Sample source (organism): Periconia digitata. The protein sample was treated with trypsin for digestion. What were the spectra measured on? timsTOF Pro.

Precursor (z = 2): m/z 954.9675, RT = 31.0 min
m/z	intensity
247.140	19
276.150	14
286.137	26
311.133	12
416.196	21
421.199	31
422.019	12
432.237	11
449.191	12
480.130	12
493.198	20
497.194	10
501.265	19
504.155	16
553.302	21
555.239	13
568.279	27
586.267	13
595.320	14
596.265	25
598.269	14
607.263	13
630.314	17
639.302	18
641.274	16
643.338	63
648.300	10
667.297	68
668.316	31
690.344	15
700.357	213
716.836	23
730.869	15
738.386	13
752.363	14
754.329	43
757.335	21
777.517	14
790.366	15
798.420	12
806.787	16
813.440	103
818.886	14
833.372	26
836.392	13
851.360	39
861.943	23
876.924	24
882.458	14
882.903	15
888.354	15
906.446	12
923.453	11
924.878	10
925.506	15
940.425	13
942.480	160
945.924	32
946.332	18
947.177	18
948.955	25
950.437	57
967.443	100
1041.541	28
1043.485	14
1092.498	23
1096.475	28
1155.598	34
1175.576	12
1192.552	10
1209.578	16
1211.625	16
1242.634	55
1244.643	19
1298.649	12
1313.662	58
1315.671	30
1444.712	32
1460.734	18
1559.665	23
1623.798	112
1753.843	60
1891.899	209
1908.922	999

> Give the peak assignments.
276.150: y2; 286.137: b3; 432.237: y4; 449.191: b4; 596.265: b5; 643.338: y6; 667.297: b6; 700.357: y7; 730.869: y14(2+); 754.329: b7; 813.440: y8; 851.360: b8-17; 876.924: y16(2+); 942.480: y9; 950.437: b9-17; 967.443: b9; 1041.541: y10; 1096.475: b10; 1155.598: y11; 1192.552: b11-17; 1209.578: b11; 1242.634: y12; 1313.662: y13; 1460.734: y14; 1623.798: y15; 1908.922: prec

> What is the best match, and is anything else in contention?
1. GVEYFASNVELGPNGVEK - firm, 99%

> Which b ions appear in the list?
b3, b4, b5, b6, b7, b9, b10 and b11.